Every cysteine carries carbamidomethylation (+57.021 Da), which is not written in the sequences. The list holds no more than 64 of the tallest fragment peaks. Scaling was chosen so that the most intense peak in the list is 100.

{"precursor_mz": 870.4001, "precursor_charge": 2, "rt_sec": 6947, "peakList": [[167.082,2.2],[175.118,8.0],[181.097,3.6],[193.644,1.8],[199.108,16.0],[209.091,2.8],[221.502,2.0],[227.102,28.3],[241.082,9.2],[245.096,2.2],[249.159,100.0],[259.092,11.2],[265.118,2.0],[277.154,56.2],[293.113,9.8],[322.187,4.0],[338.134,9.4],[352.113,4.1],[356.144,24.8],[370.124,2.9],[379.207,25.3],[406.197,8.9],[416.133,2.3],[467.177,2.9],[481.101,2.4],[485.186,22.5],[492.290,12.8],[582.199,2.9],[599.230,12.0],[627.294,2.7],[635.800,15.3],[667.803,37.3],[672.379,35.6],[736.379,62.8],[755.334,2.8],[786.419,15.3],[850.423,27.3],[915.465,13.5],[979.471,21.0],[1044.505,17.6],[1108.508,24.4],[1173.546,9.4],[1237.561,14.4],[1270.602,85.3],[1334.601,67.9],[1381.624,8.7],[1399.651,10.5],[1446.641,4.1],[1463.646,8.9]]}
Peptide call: LYEPEEENPM(ox)LGFR
Confidence: 99%
Mods: oxidation on M10
Elemental formula: C77H114N18O26S
Backbone bonds with an ion: 11 of 13
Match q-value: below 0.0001
Protein's organism: Pseudomonas aeruginosa
Observed mass: 1738.786 Da
Residues whose order the peaks leave open: L1-Y2, P9-M10
Ions assigned:
mz,ion
175.118,y1
199.108,int. EP-CO
209.091,int. EP-H2O
227.102,int. EP
241.082,int. EE-H2O
245.096,int. PM(ox)
249.159,a2
259.092,int. EE
265.118,int. YE-CO
277.154,b2
293.113,int. YE
322.187,y2
338.134,int. EPE-H2O
356.144,int. EPE
379.207,y3
406.197,b3
485.186,int. EPEE
492.290,y4
599.230,int. PEEEN
667.803,y11++
672.379,y6-CH4SO
736.379,y6
786.419,y7-CH4SO
850.423,y7
915.465,y8-CH4SO
979.471,y8
1044.505,y9-CH4SO
1108.508,y9
1173.546,y10-CH4SO
1237.561,y10
1270.602,y11-CH4SO
1334.601,y11
1399.651,y12-CH4SO
1463.646,y12

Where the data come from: Sample origin: Pseudomonas aeruginosa PAO1. Experimental condition: material: cells; medium: M9 minimal medium; time: 16 h (mid-log phase). The protease used was trypsin. The measurements were made on Q Exactive.